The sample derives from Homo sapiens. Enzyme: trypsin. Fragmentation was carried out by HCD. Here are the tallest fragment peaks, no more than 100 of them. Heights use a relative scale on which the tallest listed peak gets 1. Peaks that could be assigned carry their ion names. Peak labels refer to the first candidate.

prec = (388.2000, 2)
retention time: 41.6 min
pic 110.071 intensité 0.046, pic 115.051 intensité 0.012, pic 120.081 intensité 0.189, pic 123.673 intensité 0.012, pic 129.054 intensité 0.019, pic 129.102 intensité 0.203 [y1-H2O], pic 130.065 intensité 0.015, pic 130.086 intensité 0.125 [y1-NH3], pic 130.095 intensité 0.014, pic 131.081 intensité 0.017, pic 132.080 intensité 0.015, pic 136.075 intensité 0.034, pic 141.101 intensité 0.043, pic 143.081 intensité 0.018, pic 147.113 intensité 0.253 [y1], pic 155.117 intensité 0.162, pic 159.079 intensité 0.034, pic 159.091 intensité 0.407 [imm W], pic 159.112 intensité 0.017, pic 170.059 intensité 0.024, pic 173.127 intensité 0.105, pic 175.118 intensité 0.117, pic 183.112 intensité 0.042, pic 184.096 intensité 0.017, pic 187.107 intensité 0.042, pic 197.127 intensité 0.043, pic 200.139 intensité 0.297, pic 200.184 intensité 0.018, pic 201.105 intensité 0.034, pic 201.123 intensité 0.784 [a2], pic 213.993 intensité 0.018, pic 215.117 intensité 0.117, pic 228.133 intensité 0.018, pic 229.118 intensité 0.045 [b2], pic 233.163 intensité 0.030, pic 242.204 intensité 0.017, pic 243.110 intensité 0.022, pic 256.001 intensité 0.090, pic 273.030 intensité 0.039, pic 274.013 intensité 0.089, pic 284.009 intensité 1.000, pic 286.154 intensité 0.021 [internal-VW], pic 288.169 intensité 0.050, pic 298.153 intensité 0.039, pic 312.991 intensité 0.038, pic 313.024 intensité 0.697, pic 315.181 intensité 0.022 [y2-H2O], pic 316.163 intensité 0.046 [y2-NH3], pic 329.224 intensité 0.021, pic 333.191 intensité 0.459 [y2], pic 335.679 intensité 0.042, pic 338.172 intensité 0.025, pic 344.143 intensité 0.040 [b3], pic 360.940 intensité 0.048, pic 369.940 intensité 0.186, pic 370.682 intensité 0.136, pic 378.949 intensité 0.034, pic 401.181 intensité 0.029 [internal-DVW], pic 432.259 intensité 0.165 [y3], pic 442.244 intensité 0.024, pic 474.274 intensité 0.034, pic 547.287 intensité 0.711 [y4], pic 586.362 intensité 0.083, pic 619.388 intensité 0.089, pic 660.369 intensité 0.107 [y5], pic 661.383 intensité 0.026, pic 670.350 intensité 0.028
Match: N(deam)IDVWK
Certainty: 90%
Mods: deamidation on N1
Elemental formula: C36H54N8O11
Calculated monoisotopic mass: 774.3912 Da
Intensity explained: 44%
Bonds covered: 5 of 5
Protein match: RNA cytosine C(5)-methyltransferase NSUN2 (NSUN2, Q08J23)